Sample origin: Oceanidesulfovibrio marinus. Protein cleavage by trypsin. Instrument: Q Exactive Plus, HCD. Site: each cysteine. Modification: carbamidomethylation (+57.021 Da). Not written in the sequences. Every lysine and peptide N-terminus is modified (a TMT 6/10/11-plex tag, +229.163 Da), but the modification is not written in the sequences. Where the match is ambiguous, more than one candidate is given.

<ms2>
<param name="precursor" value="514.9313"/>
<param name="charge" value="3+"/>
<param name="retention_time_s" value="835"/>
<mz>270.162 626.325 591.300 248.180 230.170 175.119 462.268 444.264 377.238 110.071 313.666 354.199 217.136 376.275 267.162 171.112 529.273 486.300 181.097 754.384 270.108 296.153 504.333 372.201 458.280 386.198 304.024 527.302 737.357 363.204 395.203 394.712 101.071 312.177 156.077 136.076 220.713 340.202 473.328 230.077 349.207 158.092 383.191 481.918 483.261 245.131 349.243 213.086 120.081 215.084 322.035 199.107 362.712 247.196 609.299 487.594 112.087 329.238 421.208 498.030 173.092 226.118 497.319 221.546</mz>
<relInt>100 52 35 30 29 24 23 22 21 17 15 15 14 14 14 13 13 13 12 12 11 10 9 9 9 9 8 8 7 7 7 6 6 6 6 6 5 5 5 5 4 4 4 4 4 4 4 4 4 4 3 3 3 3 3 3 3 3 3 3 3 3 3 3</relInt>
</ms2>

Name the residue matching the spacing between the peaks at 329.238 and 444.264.
The peaks are 115.026 apart, matching aspartate (D) with residue mass 115.027.

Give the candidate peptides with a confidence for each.
VDM(ox)PTQPPQER 99%

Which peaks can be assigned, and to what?
101.071: imm(Q); 112.087: imm(R-NH3); 158.092: y1-NH3; 175.119: y1; 230.170: intact tag; 313.666: y5(2+); 329.238: b1; 444.264: b2; 527.302: b3-CH4SO; 529.273: y4; 591.300: b3; 609.299: y5-NH3; 626.325: y5; 737.357: y6-NH3; 754.384: y6

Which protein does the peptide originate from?
Glutamate synthase (NADPH), homotetrameric (gltA, A0A6P1ZBI1), residues 19 to 29.

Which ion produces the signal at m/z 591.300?
That's b3 at m/z 591.300, in other words the first 3 residues (VDM), charge 1+.

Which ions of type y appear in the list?
y1, y4, y5 and y6.